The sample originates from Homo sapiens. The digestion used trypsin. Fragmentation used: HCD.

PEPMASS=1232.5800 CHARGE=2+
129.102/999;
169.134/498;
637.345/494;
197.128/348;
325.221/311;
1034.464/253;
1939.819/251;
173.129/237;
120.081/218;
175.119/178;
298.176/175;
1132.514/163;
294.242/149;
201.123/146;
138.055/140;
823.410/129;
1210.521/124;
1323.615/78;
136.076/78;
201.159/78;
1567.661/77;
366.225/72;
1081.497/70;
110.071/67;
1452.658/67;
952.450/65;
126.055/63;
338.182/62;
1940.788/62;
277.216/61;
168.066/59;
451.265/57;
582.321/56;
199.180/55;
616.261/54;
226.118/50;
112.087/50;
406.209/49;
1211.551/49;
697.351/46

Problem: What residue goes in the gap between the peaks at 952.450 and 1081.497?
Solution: The gap is 129.047, which matches glutamate (E), residue mass 129.043.

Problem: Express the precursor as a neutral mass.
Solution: From (m/z − 1.00728) × 2 we get 2463.145 Da.

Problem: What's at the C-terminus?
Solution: Arginine [R].

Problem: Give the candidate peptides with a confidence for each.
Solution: SIPVKGAEDDELEEEADWIYR (near certain)

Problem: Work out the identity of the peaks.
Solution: 112.087 imm R-NH3 | 136.076 imm Y | 169.134 int. PV-CO | 173.129 a2 | 175.119 y1 | 197.128 int. PV | 201.123 b2 | 298.176 b3 | 325.221 int. PVK | 338.182 y2 | 451.265 y3 | 582.321 int. PVKGAE | 637.345 y4 | 823.410 y6 | 952.450 y7 | 1034.464 y17(2+) | 1081.497 y8 | 1132.514 y19(2+) | 1210.521 y9 | 1323.615 y10 | 1452.658 y11 | 1939.819 y16

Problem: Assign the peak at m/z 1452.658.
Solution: m/z 1452.658, ion y11, the last 11 residues (ELEEEADWIYR), charge 1+.

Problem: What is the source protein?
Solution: Transcription elongation factor SPT6 (SUPT6H, Q7KZ85), residues 302 to 322.

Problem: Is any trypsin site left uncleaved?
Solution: 1, on the C-terminal side of K5.

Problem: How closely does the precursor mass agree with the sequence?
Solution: The theoretical value, m/z 1232.5794, yields a relative error of +0.5 ppm.